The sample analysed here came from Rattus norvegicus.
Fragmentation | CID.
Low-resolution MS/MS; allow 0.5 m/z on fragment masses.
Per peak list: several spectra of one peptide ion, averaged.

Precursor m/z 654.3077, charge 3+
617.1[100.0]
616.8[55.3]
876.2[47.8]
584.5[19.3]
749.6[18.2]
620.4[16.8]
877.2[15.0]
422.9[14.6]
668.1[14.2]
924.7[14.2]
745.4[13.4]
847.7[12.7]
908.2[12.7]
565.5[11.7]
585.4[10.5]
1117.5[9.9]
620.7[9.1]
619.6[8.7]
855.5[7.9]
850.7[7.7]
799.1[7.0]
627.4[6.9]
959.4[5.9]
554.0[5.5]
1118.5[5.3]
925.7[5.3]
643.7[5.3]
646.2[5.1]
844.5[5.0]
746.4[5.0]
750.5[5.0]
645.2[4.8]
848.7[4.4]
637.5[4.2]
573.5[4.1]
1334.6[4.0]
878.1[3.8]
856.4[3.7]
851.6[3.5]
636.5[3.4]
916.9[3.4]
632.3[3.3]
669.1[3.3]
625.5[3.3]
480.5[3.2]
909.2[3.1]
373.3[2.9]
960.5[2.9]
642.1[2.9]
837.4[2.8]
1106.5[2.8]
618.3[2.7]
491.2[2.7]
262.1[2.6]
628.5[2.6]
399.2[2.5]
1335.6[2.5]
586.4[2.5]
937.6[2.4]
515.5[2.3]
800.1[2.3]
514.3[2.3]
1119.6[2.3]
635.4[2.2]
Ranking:
1. LPGPVYPMFDVC(cam)WHDK, 99%
Mods: carbamidomethylation on C12 | Theoretical neutral mass: 1959.9012 Da | Bonds covered: 14 of 15 | Taxon: Rattus norvegicus | Residues the ladder does not order: C12-W13
What each peak is: 262.1 [y2]; 399.2 [y3]; 745.4 [y5]; 373.3 [y5^2]; 844.5 [y6]; 422.9 [y6^2]; 959.4 [y7]; 1106.5 [y8]; 554.0 [y8^2]; 619.6 [y9^2]; 1334.6 [y10]; 668.1 [y10^2]; 749.6 [y11^2]; 799.1 [y12^2]; 847.7 [y13^2]; 565.5 [y13^3]; 876.2 [y14^2]; 584.5 [y14^3]; 924.7 [y15^2]; 617.1 [y15^3]; 627.4 [b6]; 855.5 [b8]; 1117.5 [b10]; 908.2 [b15^2]; 628.5 [b6+i]; 746.4 [y5+i]; 856.4 [b8+i]; 960.5 [y7+i]; 1118.5 [b10+i]; 1335.6 [y10+i]